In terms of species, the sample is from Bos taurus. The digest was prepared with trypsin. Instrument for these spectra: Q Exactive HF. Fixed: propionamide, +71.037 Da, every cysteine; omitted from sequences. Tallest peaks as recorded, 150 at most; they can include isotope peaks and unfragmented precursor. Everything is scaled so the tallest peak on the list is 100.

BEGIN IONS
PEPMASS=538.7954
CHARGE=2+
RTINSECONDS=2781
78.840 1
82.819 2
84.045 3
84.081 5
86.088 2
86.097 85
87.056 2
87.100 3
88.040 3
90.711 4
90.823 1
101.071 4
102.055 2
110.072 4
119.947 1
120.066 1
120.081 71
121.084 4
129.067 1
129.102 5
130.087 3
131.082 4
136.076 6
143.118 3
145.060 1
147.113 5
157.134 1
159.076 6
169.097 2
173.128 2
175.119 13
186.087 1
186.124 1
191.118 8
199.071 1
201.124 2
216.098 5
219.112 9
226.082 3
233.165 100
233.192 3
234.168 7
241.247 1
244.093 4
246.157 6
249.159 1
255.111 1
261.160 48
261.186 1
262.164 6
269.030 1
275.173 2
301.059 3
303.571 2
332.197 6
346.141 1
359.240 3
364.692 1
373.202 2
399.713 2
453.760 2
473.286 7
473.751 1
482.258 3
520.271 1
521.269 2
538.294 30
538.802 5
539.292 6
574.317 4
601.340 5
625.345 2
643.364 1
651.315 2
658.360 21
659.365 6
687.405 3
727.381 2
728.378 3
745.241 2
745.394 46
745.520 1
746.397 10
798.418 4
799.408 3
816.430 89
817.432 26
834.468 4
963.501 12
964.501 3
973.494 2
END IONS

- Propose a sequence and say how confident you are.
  {"LFASGQNLAR": "99%"}

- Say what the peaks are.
  233.165 (a2) | 816.430 (y8) | 86.097 (L/I immonium) | 120.081 (F immonium) | 261.160 (b2) | 745.394 (y7) | 817.432 (y8+i) | 658.360 (y6) | 175.119 (y1) | 963.501 (y9) | 746.397 (y7+i) | 219.112 (int(FA)) | 191.118 (int(FA-28)) | 234.168 (a2+i) | 473.286 (y4) | 246.157 (y2) | 659.365 (y6+i) | 332.197 (b3) | 159.076 (int(AS)) | 262.164 (b2+i) | 601.340 (y5) | 216.098 (int(ASG)) | 101.071 (Q immonium) | 798.418 (y8-18) | 121.084 (F immonium+i) | 131.082 (int(AS-28)) | 799.408 (y8-17) | 964.501 (y9+i) | 84.045 (Q-17 immonium) | 359.240 (y3) | 87.100 (L/I immonium+i) | 482.258 (y9^2) | 87.056 (N immonium) | 399.713 (y8-18^2) | 373.202 (y7^2) | 727.381 (y7-18) | 364.692 (y7-17^2) | 186.087 (int(GQ)) | 145.060 (int(SG))

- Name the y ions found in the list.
  y1, y2, y3, y4, y5, y6, y7, y8 and y9.

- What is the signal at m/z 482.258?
  What appears at m/z 482.258 is y9^2, namely the last 9 residues (FASGQNLAR), charge 2+.

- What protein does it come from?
  Cytosol aminopeptidase (LAP3, P00727), residues 191 to 200.

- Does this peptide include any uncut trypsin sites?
  Zero.